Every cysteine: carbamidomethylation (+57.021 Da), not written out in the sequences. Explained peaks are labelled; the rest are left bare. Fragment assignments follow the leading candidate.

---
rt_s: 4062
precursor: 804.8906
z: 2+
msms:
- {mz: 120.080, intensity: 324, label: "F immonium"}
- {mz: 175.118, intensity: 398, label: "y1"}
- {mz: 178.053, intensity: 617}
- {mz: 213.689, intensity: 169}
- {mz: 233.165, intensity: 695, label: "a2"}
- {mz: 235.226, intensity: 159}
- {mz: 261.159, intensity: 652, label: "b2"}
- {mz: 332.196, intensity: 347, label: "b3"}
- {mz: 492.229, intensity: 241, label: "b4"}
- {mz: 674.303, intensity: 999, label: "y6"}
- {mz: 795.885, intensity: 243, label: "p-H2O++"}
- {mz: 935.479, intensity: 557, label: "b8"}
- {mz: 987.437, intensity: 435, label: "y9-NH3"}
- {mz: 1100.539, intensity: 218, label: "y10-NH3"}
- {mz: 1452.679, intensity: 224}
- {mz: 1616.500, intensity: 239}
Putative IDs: {"LFACISSRPGQCGR": 0.90}
Precursor mass error: +0.4 ppm
Intensity explained: 78%
Bonds covered: 5 of 13
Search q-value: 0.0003
Measured neutral mass: 1607.767 Da

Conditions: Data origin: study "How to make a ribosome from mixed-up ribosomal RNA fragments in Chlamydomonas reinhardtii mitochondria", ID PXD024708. The biological material was derived from Chlamydomonas reinhardtii. The study characterises the mitochondrial ribosome of the green alga Chlamydomonas reinhardtii by biochemistry, cryo-EM, cryo-ET and amiRNA knockdowns. Mitoribosomes were isolated from purified mitochondria by sucrose density gradients, and gradient fractions were analysed by nanoLC-MS/MS to identify their protein composition. Only one run is deposited here. Digestion protease: trypsin. Instrument used: Q Exactive.